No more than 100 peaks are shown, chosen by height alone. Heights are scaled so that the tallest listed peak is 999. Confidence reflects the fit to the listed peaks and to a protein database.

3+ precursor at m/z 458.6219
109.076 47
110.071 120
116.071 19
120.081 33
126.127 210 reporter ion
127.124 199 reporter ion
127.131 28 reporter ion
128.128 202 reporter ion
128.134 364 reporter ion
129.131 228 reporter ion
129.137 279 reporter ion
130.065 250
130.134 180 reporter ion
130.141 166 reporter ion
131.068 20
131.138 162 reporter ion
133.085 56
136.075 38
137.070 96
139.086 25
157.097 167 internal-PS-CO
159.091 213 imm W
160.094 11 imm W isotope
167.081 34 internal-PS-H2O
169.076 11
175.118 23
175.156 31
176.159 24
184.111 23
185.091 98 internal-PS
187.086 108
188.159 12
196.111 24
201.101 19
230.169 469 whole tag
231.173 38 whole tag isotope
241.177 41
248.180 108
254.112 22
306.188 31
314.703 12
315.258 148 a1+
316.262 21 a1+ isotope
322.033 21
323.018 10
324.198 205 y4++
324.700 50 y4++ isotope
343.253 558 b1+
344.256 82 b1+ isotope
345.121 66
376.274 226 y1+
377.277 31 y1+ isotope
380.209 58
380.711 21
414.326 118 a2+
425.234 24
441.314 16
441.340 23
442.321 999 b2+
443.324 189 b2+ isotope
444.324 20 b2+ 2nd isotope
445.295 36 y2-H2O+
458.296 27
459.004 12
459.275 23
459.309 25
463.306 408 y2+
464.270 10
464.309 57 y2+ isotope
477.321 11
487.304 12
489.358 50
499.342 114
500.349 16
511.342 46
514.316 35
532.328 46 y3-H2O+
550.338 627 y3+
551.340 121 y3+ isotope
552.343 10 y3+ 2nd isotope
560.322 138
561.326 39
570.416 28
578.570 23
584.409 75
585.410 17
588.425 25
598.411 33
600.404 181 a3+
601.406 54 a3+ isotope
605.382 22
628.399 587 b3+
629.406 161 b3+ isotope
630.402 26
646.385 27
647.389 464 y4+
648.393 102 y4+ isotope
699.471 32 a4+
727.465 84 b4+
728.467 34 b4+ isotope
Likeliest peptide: (tmt)-LVWVPSSK(tmt)
Assignment confidence: 99%
Chemical formula: C60[13C]8H110N12[15N]2O15
Calculated monoisotopic mass: 1372.8484 Da
Mass error: -3.3 ppm
Cleavages seen: 7 of 7
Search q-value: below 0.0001
Protein match: Myosin-9 (Myh9, Q8VDD5)
Protein positions: 31-38
Organism: Mus musculus
Stretches of unproven order: none

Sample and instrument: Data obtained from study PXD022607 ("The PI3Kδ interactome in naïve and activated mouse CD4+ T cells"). The specimen is from Mus musculus. Sample conditions: material: CD4+ T cell blasts; extract: streptavidin affinity purification; mixed: p110δ-AviTag vs control pull-down, unstimulated vs TCR-stimulated. Proteolytic enzyme: trypsin. The spectra come from Q Exactive Plus, and fragmentation was by HCD.